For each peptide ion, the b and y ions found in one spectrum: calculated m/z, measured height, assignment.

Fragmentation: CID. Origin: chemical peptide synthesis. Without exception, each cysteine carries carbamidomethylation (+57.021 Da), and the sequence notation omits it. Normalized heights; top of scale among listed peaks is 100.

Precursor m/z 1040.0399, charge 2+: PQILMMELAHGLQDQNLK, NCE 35
[339.203, 11] b3
[374.240, 7] y3
[452.287, 10] b4
[502.298, 19] y4
[562.296, 1] y10++
[583.327, 12] b5
[611.310, 1] b11++
[617.325, 14] y5
[667.852, 1] b12++
[683.360, 1] y12++
[714.368, 9] b6
[745.384, 14] y6
[789.394, 6] b14++
[814.400, 3] y14++
[843.410, 20] b7
[853.424, 8] b15++
[858.468, 14] y7
[870.942, 7] y15++
[910.445, 30] b16++
[915.489, 100] y8
[927.484, 23] y16++
[956.494, 23] b8
[966.987, 37] b17++
[991.514, 5] y17++
[1027.531, 19] b9
[1052.548, 59] y9
[1123.585, 55] y10
[1164.590, 54] b10
[1221.612, 14] b11
[1236.670, 30] y11
[1334.696, 24] b12
[1365.712, 22] y12
[1462.755, 21] b13
[1496.753, 25] y13
[1577.781, 42] b14
[1627.793, 14] y14
[1705.840, 8] b15
[1740.877, 7] y15
[1819.883, 3] b16
[1853.961, 1] y16
[1932.967, 1] b17

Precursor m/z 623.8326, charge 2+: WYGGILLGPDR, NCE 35
[175.119, 1] y1
[279.156, 1] y5++
[290.146, 1] y2
[350.150, 15] b2
[387.199, 10] y3
[392.240, 1] y7++
[407.171, 4] b3
[444.220, 80] y4
[449.261, 1] y9++
[464.193, 3] b4
[530.793, 2] y10++
[557.304, 32] y5
[577.277, 23] b5
[670.388, 54] y6
[690.361, 18] b6
[783.472, 7] y7
[803.445, 41] b7
[840.494, 11] y8
[860.466, 7] b8
[897.515, 100] y9
[957.519, 1] b9
[1060.579, 7] y10
[1072.546, 3] b10

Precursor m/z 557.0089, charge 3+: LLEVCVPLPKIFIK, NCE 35
[204.136, 1] y3++
[227.175, 8] b2
[260.197, 1] y2
[356.218, 3] b3
[373.252, 1] y6++
[429.794, 1] y7++
[455.286, 1] b4
[478.321, 3] y8++
[520.349, 1] y4
[527.855, 2] y9++
[607.870, 11] y10++
[615.317, 1] b5
[657.404, 17] y11++
[714.385, 2] b6
[721.926, 100] y12++
[745.497, 1] y6
[761.957, 1] b13++
[778.468, 7] y13++
[811.438, 1] b7
[858.581, 1] y7
[924.522, 1] b8
[955.634, 1] y8
[1054.702, 1] y9
[1214.733, 1] y10
[1409.823, 1] b12

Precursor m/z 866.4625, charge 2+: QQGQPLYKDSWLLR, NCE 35
[257.124, 1] b2
[288.203, 2] y2
[314.146, 6] b3
[401.287, 4] y3
[442.204, 5] b4
[459.264, 1] y7++
[539.257, 1] b5
[540.795, 2] y8++
[573.283, 1] b10++
[587.366, 5] y4
[597.338, 1] y9++
[645.864, 58] y10++
[652.341, 2] b6
[666.323, 1] b11++
[674.398, 67] y5
[709.893, 1] y11++
[722.865, 1] b12++
[738.404, 29] y12++
[779.407, 2] b13++
[789.425, 28] y6
[802.433, 8] y13++
[815.405, 5] b7
[917.520, 36] y7
[943.500, 2] b8
[1058.526, 11] b9
[1080.584, 36] y8
[1145.559, 1] b10
[1193.668, 4] y9
[1290.720, 100] y10
[1331.638, 1] b11
[1418.779, 1] y11
[1444.722, 1] b12
[1475.801, 13] y12
[1557.806, 3] b13
[1603.859, 1] y13